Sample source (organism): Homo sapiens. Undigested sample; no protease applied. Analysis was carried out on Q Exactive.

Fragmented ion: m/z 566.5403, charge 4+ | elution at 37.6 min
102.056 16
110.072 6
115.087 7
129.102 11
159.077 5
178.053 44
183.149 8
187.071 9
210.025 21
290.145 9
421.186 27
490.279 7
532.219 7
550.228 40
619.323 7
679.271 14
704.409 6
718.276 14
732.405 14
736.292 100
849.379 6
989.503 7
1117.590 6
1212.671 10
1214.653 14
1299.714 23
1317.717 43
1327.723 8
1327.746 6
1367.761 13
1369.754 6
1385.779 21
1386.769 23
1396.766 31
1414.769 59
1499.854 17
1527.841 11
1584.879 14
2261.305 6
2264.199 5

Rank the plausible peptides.
[Gln->pyro-Glu]-QKLHELQEKLSPLGEEMRD
Estimated probability: 99%

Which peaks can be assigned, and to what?
  290.145 y_2
  421.186 y_3
  550.228 y_4
  679.271 y_5
  736.292 y_6
  849.379 y_7
  490.279 b_4
  619.323 b_5
  732.405 b_6
  989.503 b_8
  1117.590 b_9
  1317.717 b_11
  1414.769 b_12
  1527.841 b_13
  1584.879 b_14
  532.219 y_4-H2O
  718.276 y_6-H2O
  1212.671 b_10-H2O
  1299.714 b_11-H2O
  1396.766 b_12-H2O
  704.409 a_6
  1386.769 a_12
  1499.854 a_13
  159.077 internal GE-CO
  187.071 internal GE
  102.056 E immonium
  110.072 H immonium

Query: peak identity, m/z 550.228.
m/z 550.228 is assigned as y_4, that is, the last 4 residues (EMRD), charge 1+.

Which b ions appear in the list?
b4, b5, b6, b8, b9, b11, b12, b13 and b14.